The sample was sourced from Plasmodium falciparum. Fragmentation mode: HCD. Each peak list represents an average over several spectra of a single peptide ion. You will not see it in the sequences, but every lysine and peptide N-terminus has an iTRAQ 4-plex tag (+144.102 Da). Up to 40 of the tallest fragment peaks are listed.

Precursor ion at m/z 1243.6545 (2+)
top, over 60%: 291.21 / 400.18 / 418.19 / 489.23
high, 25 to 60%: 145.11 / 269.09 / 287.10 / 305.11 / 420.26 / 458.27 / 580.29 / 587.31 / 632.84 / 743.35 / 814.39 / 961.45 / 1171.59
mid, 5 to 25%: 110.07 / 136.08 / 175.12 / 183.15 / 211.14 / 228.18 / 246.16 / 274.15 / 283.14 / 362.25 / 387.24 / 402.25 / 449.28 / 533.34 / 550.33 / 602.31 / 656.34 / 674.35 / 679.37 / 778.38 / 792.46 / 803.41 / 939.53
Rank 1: ELAESFANSNNILFIETSAK
Match confidence: very high, 99%
Alternative assignments: nothing close
Modified residues: only the fixed ones; Formula: C105[13C]6H176N26[15N]2O36; Theoretical neutral mass: 2485.2944 Da; Bonds covered: 12 of 19; Order not fixed by the main ion series: F6-L13
Fragment annotation:
145.11	tag ion
246.16	a1
274.15	b1
291.21	y1
362.25	y2
387.24	b2
449.28	y3
458.27	b3
550.33	y4
587.31	b4
656.34	b5-H2O
674.35	b5
679.37	y5
792.46	y6
803.41	b6-H2O
939.53	y7